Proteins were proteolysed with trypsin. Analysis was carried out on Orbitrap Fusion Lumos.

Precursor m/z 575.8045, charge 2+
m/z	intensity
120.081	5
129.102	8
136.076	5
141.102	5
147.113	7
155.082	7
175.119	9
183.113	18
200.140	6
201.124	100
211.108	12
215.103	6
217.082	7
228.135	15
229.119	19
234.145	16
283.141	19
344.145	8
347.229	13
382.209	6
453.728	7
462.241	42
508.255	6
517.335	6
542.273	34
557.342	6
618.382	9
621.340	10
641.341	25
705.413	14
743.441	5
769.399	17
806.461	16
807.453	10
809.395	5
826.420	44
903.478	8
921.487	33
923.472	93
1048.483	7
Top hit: LNPGQVGFYR
Chance of being right: 0.99
Monoisotopic mass: 1149.5931 Da; Precursor error: +1.2 ppm; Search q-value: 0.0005; Neutral mass: 1149.594 Da
Labelled peaks: 923.472 is y8, 826.420 is y7, 462.241 is y8(2+), 542.273 is y4, 641.341 is y5, 283.141 is int(PGQ), 769.399 is y6, 228.135 is b2, 211.108 is b2-17, 175.119 is y1, 453.728 is y8-17(2+), 155.082 is int(PG), 382.209 is b4, 200.140 is a2, 120.081 is immonium F, 136.076 is immonium Y, 809.395 is y7-17